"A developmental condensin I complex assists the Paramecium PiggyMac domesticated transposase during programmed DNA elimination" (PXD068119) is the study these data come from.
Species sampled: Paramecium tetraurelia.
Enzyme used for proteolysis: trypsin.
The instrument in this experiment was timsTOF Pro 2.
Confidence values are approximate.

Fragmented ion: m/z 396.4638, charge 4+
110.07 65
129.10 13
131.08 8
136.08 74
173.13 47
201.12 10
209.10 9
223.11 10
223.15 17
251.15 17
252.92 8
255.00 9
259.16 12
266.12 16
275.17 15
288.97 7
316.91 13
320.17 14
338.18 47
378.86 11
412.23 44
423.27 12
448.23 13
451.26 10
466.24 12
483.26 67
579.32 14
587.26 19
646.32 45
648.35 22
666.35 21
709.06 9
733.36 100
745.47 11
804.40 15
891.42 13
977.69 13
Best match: LSLHIQSASYAHQK
Conf.: very strong
Error: -0.2 ppm
Cleavages seen: 9 of 13
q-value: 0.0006
Neutral mass: 1581.826 Da
Residues the ladder does not order: L1-S2, L3-H4, I5-Q6, Q13-K14
Matched peaks: 110.07 -> imm H; 129.10 -> y1-H2O+; 136.08 -> imm Y; 173.13 -> a2+; 201.12 -> b2+; 209.10 -> internal AH; 223.15 -> internal LH-CO; 251.15 -> internal LH; 266.12 -> internal HQ; 275.17 -> y2+; 320.17 -> internal SLH-H2O; 338.18 -> internal SLH; 412.23 -> y3+; 451.26 -> b4+; 466.24 -> y4-NH3+; 483.26 -> y4+; 646.32 -> y5+; 733.36 -> y6+; 804.40 -> y7+; 891.42 -> y8+